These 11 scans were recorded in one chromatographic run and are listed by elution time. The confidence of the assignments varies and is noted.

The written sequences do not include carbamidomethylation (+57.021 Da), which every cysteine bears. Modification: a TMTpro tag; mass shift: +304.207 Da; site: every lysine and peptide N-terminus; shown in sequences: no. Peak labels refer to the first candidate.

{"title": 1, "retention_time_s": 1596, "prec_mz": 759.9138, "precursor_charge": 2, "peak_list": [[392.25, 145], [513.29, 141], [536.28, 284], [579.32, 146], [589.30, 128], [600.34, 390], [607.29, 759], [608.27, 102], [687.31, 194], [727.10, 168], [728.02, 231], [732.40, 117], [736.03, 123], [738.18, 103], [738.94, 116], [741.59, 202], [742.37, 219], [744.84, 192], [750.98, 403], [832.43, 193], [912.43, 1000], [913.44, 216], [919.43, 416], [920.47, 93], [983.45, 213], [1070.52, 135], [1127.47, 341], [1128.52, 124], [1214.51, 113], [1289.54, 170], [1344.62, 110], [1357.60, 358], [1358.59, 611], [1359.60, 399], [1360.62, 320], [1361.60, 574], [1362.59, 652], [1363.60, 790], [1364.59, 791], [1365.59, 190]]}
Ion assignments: y6 (600.34), y7 (687.31), y9 (912.43), y10 (983.45), y11 (1070.52), y12 (1127.47), b1 (392.25), b3 (536.28), b4 (607.29), b6 (832.43), b7 (919.43), b12 (1344.62), b4-H2O (589.30), b11-NH3 (1214.51), a4 (579.32), parent-H2O^2 (750.98), b4+i (608.27), y9+i (913.44), b7+i (920.47), y12+i (1128.52)
Putative peptide: SGSAPQSPGASIR
Confidence: 99%
Protein match: Neogenin (NEO1, Q92859)
Precursor neutral mass: 1517.813 Da

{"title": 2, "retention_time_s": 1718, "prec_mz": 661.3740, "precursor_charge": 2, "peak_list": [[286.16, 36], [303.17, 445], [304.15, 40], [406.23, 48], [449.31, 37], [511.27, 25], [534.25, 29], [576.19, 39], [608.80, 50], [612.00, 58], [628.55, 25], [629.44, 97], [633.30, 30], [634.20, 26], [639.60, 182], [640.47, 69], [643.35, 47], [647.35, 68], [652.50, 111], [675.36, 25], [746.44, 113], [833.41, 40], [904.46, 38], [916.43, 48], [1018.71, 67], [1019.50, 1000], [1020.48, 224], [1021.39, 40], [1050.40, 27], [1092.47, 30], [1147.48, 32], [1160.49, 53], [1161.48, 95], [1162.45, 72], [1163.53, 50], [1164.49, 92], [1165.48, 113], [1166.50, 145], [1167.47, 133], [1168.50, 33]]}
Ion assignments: y2 (303.17), y5 (576.19), y6 (675.36), y8 (916.43), b1 (406.23), b2 (534.25), b3 (647.35), b4 (746.44), b5 (833.41), b6 (904.46), b7 (1019.50), b8 (1147.48), y2-NH3 (286.16), b3-H2O (629.44), parent-H2O^2 (652.50), b7+i (1020.48)
Putative peptide: TQIVSADQR
Confidence: 99%
Protein match: Unconventional myosin-Vb (MYO5B, Q9ULV0)
Precursor neutral mass: 1320.733 Da

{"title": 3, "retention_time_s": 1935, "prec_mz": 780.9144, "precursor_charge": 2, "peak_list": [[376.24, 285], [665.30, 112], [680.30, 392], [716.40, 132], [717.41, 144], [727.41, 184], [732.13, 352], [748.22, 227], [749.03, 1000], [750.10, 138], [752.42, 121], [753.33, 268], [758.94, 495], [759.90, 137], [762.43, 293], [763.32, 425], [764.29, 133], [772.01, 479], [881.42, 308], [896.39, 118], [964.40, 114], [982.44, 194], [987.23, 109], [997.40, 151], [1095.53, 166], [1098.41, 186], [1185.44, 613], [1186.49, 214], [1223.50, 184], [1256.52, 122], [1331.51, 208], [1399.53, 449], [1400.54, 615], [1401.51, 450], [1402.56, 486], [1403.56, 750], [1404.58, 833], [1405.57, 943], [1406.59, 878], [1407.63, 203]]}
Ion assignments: y5 (680.30), y7 (896.39), y8 (997.40), y9 (1098.41), y10 (1185.44), b1 (376.24), b4 (665.30), b5 (752.42), b6 (881.42), b7 (982.44), b8 (1095.53), b9 (1223.50), b7-H2O (964.40), parent-H2O^2 (772.01), y10+i (1186.49)
Putative peptide: ASTTSETIQYR
Confidence: 99%
Precursor neutral mass: 1559.814 Da

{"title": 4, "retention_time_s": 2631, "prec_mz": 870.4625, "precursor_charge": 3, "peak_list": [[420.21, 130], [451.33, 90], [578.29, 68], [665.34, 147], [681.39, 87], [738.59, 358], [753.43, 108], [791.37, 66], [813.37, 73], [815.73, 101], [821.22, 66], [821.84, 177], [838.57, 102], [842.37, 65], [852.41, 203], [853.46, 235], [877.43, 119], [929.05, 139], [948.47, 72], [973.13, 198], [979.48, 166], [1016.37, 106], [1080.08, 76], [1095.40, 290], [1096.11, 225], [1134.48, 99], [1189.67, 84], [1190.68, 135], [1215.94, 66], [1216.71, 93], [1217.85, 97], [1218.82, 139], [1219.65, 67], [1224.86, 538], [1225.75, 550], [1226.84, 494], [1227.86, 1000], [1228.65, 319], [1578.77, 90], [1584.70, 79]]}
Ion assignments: y1 (451.33), y4 (753.43), y6 (979.48), y11^2 (738.59), y16^2 (973.13), y19^2 (1095.40), b1 (420.21), b3 (578.29), b4 (665.34), b6 (877.43), b7 (948.47), b9 (1134.48), b12^2 (681.39), b14^2 (815.73), b16^2 (929.05), b19^2 (1080.08), y17^2 or b18^2 (1016.37)
Putative peptide: DSASPDAGEGLGLRPESSQK
Confidence: 99%
Precursor neutral mass: 2608.366 Da

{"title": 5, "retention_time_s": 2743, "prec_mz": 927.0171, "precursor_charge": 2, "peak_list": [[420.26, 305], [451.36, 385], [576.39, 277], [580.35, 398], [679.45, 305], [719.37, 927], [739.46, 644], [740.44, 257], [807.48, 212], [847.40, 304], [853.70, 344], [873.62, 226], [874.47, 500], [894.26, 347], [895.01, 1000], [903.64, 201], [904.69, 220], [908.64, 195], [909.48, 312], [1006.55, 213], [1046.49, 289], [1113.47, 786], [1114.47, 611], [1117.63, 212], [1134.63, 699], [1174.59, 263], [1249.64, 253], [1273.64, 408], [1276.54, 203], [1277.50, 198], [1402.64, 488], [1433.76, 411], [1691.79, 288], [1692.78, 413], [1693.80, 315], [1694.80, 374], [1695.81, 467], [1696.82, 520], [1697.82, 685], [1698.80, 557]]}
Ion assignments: y1 (451.36), y2 (580.35), y3 (679.45), y4 (807.48), y6 (1006.55), y7 (1134.63), y8 (1249.64), y10 (1433.76), b1 (420.26), b4 (719.37), b5 (847.40), b7 (1046.49), b8 (1174.59), b9 (1273.64), b10 (1402.64), y7-NH3 (1117.63), a3 (576.39)
Putative peptide: DALDQAQQVEK
Confidence: 99%
Protein match: CAP-Gly domain-containing linker protein 2 (CLIP2, Q9UDT6)
Precursor neutral mass: 1852.020 Da

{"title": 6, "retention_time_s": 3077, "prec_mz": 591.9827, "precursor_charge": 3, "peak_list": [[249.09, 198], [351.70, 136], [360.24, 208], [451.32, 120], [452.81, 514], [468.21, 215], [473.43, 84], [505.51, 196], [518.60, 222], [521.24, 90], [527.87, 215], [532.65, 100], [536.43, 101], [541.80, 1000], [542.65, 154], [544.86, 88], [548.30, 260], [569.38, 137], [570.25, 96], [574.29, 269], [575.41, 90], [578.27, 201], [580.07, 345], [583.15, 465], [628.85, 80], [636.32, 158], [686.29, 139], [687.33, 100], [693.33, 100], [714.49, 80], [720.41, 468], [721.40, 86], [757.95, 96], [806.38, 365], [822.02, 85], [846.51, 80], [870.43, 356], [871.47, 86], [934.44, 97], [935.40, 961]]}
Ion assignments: y8 (686.29), y10 (870.43), b2 (505.51), b4 (720.41), b6^2 (452.81), b8^2 (544.86), b10^2 (628.85), b13^2 (714.49), b14^2 (757.95), b15^2 (822.02), b3-H2O (574.29), b3-H2O+i (575.41), b4+i (721.40), y10+i (871.47)
Putative peptide: SLSQPSPSPAGGGSQL
Confidence: 90%
Protein match: Syntaphilin (SNPH, O15079)
Precursor neutral mass: 1772.926 Da

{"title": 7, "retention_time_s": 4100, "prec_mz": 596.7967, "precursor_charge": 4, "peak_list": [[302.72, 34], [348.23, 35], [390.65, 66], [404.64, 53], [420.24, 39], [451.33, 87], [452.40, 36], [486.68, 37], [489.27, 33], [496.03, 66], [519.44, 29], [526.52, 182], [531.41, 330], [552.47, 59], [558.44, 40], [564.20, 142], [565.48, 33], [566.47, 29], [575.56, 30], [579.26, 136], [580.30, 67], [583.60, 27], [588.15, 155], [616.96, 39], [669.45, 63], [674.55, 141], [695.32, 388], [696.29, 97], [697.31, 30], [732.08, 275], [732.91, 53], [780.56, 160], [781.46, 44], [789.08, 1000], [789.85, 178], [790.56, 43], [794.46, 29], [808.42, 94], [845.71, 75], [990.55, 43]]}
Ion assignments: y10^2 (616.96), y11^2 (674.55), y12^2 (732.08), y13^2 (789.08), y13^3 (526.52), y14^2 (845.71), y14^3 (564.20), b1 (420.24), b3 (695.32), b4 (808.42), b3+i (696.29)
Putative peptide: DCDINDDEFLHLPAHLR
Confidence: 99%
Protein match: Mitochondrial import inner membrane translocase subunit Tim29 (TIMM29, Q9BSF4)
Precursor neutral mass: 2383.158 Da

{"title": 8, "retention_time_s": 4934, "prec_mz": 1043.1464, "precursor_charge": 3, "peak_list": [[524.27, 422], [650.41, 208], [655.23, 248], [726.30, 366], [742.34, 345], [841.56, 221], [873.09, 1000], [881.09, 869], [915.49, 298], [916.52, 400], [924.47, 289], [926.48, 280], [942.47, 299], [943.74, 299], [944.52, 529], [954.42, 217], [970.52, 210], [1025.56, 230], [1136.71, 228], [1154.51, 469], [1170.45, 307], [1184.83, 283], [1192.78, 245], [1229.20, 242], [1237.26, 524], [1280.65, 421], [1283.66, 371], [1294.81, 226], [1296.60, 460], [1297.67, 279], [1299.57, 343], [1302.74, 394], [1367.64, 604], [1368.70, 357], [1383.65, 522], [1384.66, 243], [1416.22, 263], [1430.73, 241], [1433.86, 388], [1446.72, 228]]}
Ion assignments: y4 (524.27), y5 (655.23), y6 (726.30), y8 (926.48), y11 (1280.65), y12 (1367.64), y15^2 (841.56), b6 (970.52), b8 (1170.45), b9 (1299.57), b9^2 (650.41), b10 (1446.72), b13^2 (881.09), b14^2 (924.47), b20^2 (1237.26), b21^2 (1302.74), b23^2 (1433.86), b19-H2O^2 (1192.78), a6 (942.47)
Putative peptide: SEQSSM[Oxidation]SIEFGQESPEQSLAMDFSR
Confidence: 80%
Next best: SEQSSMSIEFGQESPEQSLAM[Oxidation]DFSR (prob. 5%)
Protein match: Microtubule-associated protein 1B (MAP1B, P46821)
Precursor neutral mass: 3126.417 Da

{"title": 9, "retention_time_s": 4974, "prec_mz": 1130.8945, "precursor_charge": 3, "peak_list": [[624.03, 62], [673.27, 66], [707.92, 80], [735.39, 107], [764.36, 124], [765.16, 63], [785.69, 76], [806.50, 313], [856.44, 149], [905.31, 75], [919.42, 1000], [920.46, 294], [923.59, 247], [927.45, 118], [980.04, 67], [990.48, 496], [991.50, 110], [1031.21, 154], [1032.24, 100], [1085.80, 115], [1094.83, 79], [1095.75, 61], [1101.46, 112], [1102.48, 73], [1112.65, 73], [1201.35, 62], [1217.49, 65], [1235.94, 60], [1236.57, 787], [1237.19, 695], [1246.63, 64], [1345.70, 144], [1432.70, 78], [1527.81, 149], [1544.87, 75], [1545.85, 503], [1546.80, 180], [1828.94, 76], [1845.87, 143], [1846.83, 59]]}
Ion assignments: y9 (919.42), y10 (990.48), y12 (1217.49), y18 (1845.87), y18^2 (923.59), b4 (735.39), b5 (806.50), b9 (1246.63), b10 (1345.70), b11 (1432.70), b12 (1545.85), b15 (1828.94), b20^2 (1201.35), b21^2 (1236.57), b27^2 (1544.87), y11-NH3 (1101.46), b12-H2O (1527.81), y9+i (920.46), y10+i (991.50), y11-NH3+i (1102.48), b12+i (1546.80), y18+i (1846.83)
Putative peptide: AEVMAPDVEVSLPSVETDVQAPGSM[Oxidation]LDGAR
Confidence: 90%
Protein match: Protein AHNAK2 (AHNAK2, Q8IVF2)
Precursor neutral mass: 3389.662 Da

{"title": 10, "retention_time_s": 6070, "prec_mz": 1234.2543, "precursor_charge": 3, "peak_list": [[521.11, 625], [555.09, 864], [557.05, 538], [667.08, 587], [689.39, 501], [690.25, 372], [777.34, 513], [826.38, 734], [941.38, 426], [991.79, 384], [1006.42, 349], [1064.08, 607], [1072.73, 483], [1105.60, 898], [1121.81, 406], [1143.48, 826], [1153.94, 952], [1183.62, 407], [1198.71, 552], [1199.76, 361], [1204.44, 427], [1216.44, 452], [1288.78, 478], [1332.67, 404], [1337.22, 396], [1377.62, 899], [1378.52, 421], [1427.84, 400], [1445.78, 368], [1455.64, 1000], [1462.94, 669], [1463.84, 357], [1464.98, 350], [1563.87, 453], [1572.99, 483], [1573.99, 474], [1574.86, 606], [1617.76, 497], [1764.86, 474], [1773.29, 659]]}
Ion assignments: y6 (826.38), y7 (941.38), y9 (1183.62), y11 (1377.62), y11^2 (689.39), y17^2 (991.79), y19^2 (1064.08), y27^2 (1462.94), b4 (777.34), b7 (1006.42), b8 (1105.60), b10 (1332.67), b11 (1445.78), b12 (1574.86), y11+i (1378.52)
Putative peptide: EEVDTGAVNLIESGACGAFVHGLEDEMYEVR
Confidence: 90%
Protein match: Integrator complex subunit 4 (INTS4, Q96HW7)
Precursor neutral mass: 3699.741 Da

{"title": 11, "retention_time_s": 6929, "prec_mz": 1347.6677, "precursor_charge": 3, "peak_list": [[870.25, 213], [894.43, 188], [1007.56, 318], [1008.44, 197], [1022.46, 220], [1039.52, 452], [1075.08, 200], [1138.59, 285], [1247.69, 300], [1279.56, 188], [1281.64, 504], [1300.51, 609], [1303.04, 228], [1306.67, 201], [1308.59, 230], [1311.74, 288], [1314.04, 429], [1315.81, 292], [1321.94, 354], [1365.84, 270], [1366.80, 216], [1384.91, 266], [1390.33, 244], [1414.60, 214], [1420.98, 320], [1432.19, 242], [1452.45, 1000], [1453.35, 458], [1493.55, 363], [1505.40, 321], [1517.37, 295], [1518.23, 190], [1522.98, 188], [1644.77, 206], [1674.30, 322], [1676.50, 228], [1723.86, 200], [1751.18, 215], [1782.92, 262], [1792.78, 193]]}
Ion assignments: y6 (1039.52), y7 (1138.59), y9 (1365.84), y22^2 (1432.19), b5 (894.43), b6 (1007.56), b13 (1792.78), b16^2 (1075.08), b23^2 (1452.45), y6-NH3 (1022.46), b6+i (1008.44), y9+i (1366.80)
Putative peptide: QM[Oxidation]GQEIGNELDEQNEIIDDLANLVENTDEK
Confidence: 90%
Protein match: Syntaxin-8 (STX8, Q9UNK0)
Precursor neutral mass: 4039.981 Da

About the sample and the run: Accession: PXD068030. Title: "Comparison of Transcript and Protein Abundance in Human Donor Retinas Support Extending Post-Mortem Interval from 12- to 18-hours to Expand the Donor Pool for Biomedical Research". The sample was prepared from Homo sapiens. Conditions of this sample: material: retina (macular punch inferior to fovea); mixed in multiplex: post-mortem interval 12 h and 18 h, 7 donors; fraction: high pH fraction 20% acetonitrile. Proteins were subjected to digestion with trypsin. These are CID spectra acquired on Orbitrap Eclipse. MS2 resolution: low (0.5 m/z tolerance).